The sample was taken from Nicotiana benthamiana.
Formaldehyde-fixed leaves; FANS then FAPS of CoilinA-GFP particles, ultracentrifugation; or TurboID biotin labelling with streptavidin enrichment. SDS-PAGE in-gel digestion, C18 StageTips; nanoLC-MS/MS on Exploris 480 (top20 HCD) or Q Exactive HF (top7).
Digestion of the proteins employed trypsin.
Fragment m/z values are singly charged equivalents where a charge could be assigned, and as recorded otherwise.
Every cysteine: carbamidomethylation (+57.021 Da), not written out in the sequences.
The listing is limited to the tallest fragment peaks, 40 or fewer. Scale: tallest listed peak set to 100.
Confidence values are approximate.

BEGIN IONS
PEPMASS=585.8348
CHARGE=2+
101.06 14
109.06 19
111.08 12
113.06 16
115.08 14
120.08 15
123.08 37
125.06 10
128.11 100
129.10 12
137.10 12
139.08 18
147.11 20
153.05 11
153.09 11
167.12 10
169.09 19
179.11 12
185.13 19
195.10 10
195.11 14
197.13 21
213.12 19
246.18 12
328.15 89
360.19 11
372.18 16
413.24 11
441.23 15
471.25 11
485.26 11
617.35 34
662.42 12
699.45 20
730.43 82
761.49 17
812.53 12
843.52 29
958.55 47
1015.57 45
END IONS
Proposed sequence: (+42.01)-IGDIIEELVK [moderate, 80%]
Measured neutral mass: 1169.655 Da
What each peak is:
128.11,a1
328.15,b3
730.43,y6
958.55,y8
1015.57,y9
617.35,y5
843.52,y7
147.11,y1
213.12,b2
185.13,a2
372.18,int. IEE
441.23,b4
195.11,b2-18
246.18,y2
129.10,y1-18
413.24,a4
471.25,int. DIIE
485.26,int. IIEE